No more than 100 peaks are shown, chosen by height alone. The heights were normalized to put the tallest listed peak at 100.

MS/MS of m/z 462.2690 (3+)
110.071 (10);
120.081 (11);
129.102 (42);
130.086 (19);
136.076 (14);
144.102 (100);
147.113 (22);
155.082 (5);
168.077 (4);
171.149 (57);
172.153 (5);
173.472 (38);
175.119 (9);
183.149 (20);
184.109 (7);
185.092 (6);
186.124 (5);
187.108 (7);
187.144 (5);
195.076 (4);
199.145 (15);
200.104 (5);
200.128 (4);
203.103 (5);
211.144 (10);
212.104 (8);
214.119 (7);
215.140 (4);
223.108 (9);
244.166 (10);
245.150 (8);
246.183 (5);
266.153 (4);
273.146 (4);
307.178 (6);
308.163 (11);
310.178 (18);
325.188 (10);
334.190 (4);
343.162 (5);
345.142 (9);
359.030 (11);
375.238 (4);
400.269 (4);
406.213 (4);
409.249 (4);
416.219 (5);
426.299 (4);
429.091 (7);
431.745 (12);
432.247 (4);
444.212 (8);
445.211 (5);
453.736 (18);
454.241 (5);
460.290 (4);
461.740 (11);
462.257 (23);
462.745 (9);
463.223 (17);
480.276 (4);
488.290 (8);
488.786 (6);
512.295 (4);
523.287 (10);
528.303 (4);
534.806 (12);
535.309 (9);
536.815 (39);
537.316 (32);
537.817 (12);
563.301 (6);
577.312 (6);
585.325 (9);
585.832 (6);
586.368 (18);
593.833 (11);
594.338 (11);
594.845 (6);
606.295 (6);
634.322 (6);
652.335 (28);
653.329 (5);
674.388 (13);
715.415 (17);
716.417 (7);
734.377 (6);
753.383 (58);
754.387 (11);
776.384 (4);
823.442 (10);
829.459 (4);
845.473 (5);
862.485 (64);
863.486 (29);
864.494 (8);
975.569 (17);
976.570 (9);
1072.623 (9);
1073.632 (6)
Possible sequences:
#1 VVNPLFEK[Carboxymethyl]RPK (moderate, 75%)
Precursor neutral mass: 1383.785 Da
Fragment assignments: imm. F 120.081, y1-H2O 129.102, y1-NH3 130.086, y1 147.113, a2 171.149, a2 M+1 172.153, b2 199.145, y2 244.166, internal NPL 325.188, y3 400.269, y6++ 431.745, y6++ M+1 432.247, internal FEK[Carboxymethyl]-H2O 445.211, internal FEK[Carboxymethyl] 463.223, y7++ 488.290, y8-NH3++ 528.303, y8++ 536.815, y8++ M+1 537.316, y8++ M+2 537.817, y9-NH3++ 585.325, y9-NH3++ M+1 585.832, y4 586.368, y9++ 593.833, y9++ M+1 594.338, y9++ M+2 594.845, y5 715.415, y5 M+1 716.417, internal PLFEK[Carboxymethyl]R 829.459, y6 862.485, y6 M+1 863.486, y6 M+2 864.494, y7 975.569, y7 M+1 976.570, y8 1072.623, y8 M+1 1073.632

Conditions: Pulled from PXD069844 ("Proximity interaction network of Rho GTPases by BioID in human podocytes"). The specimen is from Homo sapiens. Sample details: material: immortalized podocytes, streptavidin pulldown; treatment: BioID bait Cdc42; genotype: wild type. Digestion: trypsin. Acquisition instrument: Orbitrap Fusion.